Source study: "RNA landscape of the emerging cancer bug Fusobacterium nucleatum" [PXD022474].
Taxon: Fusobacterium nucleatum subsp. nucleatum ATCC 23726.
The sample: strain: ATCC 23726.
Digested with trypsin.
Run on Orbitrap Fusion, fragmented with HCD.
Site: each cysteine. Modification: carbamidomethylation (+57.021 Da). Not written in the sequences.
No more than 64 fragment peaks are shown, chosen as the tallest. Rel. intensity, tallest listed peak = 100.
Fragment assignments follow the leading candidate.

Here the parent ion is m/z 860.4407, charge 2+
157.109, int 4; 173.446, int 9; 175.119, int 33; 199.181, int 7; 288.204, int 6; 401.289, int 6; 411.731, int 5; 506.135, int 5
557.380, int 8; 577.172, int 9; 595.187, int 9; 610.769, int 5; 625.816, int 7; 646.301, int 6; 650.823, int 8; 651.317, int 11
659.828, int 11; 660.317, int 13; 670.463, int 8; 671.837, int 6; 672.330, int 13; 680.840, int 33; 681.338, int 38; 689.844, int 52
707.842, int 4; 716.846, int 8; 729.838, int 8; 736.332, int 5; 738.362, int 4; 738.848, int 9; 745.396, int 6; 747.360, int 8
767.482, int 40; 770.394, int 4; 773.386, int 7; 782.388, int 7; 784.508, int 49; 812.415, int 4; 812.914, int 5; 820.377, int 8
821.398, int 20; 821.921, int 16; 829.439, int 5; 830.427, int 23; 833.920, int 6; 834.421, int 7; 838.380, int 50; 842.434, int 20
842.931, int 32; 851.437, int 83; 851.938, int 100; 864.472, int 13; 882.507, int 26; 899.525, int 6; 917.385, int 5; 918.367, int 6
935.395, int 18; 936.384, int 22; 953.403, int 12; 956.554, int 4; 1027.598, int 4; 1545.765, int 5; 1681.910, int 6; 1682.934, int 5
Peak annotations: none
Peptide call: not identified
Precursor neutral mass: 1718.867 Da